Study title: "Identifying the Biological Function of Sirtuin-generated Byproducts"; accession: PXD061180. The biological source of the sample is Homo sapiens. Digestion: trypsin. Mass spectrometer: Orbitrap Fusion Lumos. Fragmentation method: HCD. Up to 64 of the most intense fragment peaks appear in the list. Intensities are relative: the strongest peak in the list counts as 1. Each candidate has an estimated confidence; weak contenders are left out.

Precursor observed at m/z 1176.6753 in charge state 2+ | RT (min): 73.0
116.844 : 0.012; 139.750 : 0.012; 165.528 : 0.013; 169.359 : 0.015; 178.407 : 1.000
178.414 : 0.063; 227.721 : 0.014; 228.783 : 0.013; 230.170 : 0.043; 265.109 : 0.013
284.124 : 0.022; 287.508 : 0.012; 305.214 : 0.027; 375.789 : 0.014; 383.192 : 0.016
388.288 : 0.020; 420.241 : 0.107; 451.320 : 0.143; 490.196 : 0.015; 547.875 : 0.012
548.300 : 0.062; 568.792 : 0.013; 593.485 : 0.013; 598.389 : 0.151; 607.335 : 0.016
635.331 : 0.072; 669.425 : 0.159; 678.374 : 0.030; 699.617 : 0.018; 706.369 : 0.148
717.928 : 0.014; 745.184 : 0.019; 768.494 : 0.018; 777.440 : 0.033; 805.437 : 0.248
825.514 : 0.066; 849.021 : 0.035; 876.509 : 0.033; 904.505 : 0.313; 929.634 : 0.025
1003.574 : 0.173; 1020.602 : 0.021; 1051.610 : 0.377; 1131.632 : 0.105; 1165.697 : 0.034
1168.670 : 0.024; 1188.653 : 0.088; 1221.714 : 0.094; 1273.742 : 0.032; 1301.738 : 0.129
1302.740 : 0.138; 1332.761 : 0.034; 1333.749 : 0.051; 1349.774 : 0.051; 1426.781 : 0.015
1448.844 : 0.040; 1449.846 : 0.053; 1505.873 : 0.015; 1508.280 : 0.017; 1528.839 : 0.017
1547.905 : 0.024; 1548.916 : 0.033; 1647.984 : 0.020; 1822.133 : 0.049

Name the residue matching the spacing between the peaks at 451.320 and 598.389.
Observed difference: 147.069. Matching residue: phenylalanine (F). Residue mass: 147.068.

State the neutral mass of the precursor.
2351.336 Da, i.e. (m/z − 1.00728) × 2.

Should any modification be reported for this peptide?
Yes, list a TMTpro tag on the N-terminus and a TMTpro tag on K17.

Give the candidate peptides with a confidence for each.
[TMTpro]-DQSAVVVQGLPEGVAFK[TMTpro], 99%

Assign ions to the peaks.
- y1, 451.320
- y2, 598.389
- y3, 669.425
- y4, 768.494
- y5, 825.514
- y7, 1051.610
- y9, 1221.714
- y10, 1349.774
- y11, 1448.844
- y12, 1547.905
- b1, 420.241
- b2, 548.300
- b3, 635.331
- b4, 706.369
- b5, 805.437
- b6, 904.505
- b7, 1003.574
- b8, 1131.632
- b9, 1188.653
- b10, 1301.738
- a3, 607.335
- a4, 678.374
- a5, 777.440
- a6, 876.509
- a10, 1273.742
- int. PEG, 284.124
- int. PEGV, 383.192
- tag ion, 305.214
- b10 M+1, 1302.740
- y11 M+1, 1449.846
- y12 M+1, 1548.916